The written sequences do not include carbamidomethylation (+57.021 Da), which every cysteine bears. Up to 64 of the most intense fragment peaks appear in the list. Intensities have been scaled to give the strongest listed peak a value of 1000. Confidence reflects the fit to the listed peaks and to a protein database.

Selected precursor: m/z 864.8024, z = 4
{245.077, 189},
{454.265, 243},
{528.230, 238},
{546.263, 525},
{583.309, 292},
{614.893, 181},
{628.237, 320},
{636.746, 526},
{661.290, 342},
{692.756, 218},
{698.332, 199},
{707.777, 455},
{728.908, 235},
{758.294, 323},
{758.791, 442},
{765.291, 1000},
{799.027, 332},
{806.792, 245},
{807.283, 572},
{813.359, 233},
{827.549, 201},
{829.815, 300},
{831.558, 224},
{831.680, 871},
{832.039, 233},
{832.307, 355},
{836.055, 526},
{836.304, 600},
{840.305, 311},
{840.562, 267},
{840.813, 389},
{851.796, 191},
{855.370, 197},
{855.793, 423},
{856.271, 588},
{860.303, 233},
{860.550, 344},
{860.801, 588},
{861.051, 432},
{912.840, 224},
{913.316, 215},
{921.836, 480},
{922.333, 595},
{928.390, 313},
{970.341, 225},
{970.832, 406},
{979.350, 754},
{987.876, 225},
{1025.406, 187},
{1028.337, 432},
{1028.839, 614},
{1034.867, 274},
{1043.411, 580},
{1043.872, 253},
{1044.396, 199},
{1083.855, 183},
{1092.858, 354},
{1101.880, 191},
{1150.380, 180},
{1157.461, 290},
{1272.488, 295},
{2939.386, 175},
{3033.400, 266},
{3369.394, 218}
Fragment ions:
546.263	y(6)
661.290	y(7) +D
855.370	y(9) +GH
528.230	y(11)^2 +AE
707.777	y(14)^2 +DDE
765.291	y(15)^2 +D
829.815	y(16)^2 +E
913.316	y(17)^2 +S(+79.97)
970.832	y(18)^2 +D
1028.337	y(19)^2 +D
1092.858	y(20)^2 +E
728.908	y(20)^3
1150.380	y(21)^2 +D
454.265	b(4)
583.309	b(5) +E
698.332	b(6) +D
813.359	b(7) +D
928.390	b(8) +D
1043.411	b(9) +D
1157.461	b(10) +N
1272.488	b(11) +D
636.746	b(11)^2
921.836	y(18)-H3PO4^2
979.350	y(19)-H3PO4^2
1043.872	y(20)-H3PO4^2
1083.855	y(20)-H2O^2
1025.406	b(9)-H2O
628.237	b(11)-NH3^2
692.756	b(12)-NH3^2
807.283	b(14)-H2O^2
840.305	p-H3PO4^4
860.303	p-H2O^4
860.550	p-NH3^4
245.077	int(ED)
840.562	p-H3PO4^4 isotope
840.813	p-H3PO4^4 2nd isotope
860.801	p-NH3^4 isotope
861.051	p-NH3^4 2nd isotope
922.333	y(18)-H3PO4^2 isotope
1028.839	y(19)^2 isotope
Match: KPEVEDDDDNDEDDS(+79.97)EDDDEAEGHDGEAGGR
Posterior probability: 0.98
PTMs: phosphorylation on S15
Calculated monoisotopic mass: 3455.1826 Da
Error: -0.6 ppm
Observed mass: 3455.180 Da
Peptide ends: one end was not made by the enzyme
Residues the ladder does not order: K1-V4, D18-E20, A21-E22, G23-H24, G26-R31

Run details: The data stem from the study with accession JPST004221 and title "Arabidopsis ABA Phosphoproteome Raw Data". Source organism: Arabidopsis thaliana. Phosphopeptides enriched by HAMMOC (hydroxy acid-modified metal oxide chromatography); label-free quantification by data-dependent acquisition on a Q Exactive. Sample details: strain: Col-0; genotype: wild type; material: root; treatment: abscisic acid (ABA); dose: 50 µM; time: 0 min; extract: phosphopeptide enrichment (HAMMOC). The protease here was trypsin. Fragmentation: HCD; instrument: Q Exactive.